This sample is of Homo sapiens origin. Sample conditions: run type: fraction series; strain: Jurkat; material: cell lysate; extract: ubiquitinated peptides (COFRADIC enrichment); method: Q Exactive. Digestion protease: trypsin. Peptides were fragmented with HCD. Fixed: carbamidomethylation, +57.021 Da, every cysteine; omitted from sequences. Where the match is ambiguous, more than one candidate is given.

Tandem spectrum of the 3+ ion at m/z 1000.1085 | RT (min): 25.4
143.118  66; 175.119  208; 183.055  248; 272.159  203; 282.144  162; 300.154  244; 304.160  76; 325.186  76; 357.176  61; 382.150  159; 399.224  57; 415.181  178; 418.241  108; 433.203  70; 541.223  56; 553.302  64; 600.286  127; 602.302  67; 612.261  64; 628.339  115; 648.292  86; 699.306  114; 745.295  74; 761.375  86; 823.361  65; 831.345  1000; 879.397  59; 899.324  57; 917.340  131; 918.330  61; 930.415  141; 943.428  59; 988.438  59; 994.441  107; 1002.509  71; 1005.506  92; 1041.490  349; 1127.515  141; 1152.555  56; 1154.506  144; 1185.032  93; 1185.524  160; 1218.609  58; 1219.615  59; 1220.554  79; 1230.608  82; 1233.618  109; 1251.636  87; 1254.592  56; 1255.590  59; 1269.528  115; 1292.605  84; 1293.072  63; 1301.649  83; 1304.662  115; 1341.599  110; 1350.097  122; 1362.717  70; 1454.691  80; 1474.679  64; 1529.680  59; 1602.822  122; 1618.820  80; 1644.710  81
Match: (ac)-KEDGSADGDPVQIDFIDSHVPGEDEER
Confidence: confident
PTMs: acetylation on the N-terminus
Chemical formula: C125H188N34O52
Precursor error: -2.5 ppm
Taxon: Homo sapiens
Precursor neutral mass: 2997.304 Da
Ions assigned:
* 175.119 = y1
* 304.160 = y2
* 433.203 = y3
* 831.345 = y7
* 930.415 = y8
* 1154.506 = y10
* 1269.528 = y11
* 1529.680 = y13
* 1644.710 = y14
* 879.397 = y15 2+
* 943.428 = y16 2+
* 1041.490 = y18 2+
* 1127.515 = y20 2+
* 1185.032 = y21 2+
* 1220.554 = y22 2+
* 1350.097 = y25 2+
* 300.154 = b2
* 415.181 = b3
* 745.295 = b7
* 917.340 = b9
* 282.144 = b2-H2O
* 541.223 = b5-H2O
* 612.261 = b6-H2O
* 143.118 = a1
* 272.159 = a2
* 994.441 = precursor-NH3 3+
* 325.186 = internal PVQ
* 357.176 = internal QID
* 1185.524 = y21 2+ M+1